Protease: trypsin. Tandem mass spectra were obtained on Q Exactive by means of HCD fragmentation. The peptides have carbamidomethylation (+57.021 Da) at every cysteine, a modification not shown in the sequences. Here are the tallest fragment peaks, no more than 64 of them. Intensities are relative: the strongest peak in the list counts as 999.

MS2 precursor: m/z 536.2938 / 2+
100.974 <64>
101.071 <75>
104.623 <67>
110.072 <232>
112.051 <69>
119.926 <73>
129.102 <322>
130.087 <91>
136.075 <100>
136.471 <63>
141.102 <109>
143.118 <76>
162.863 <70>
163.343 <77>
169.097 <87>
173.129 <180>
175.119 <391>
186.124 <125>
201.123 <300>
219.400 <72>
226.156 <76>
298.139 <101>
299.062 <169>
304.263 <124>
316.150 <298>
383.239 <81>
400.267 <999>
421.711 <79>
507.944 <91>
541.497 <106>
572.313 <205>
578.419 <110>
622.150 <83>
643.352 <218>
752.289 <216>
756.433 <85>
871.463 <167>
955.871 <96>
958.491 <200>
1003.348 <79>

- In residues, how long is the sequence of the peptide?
  10 amino acid residues.

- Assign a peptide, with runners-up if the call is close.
  ISDLAGDPKR
Certainty: very strong

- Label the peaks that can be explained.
  a(2) = 173.129 | y(1) = 175.119 | b(2) = 201.123 | int. PK = 226.156 | b(3)-H2O = 298.139 | b(3) = 316.150 | y(3)-NH3 = 383.239 | y(3) = 400.267 | y(5) = 572.313 | y(6) = 643.352 | y(7) = 756.433 | y(8) = 871.463 | y(9) = 958.491

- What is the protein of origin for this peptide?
  TNase-like domain-containing protein (BOX15_Mlig010255g1, A0A267EPY9), residues 542 to 551 (other genes whose proteins hold it: 5).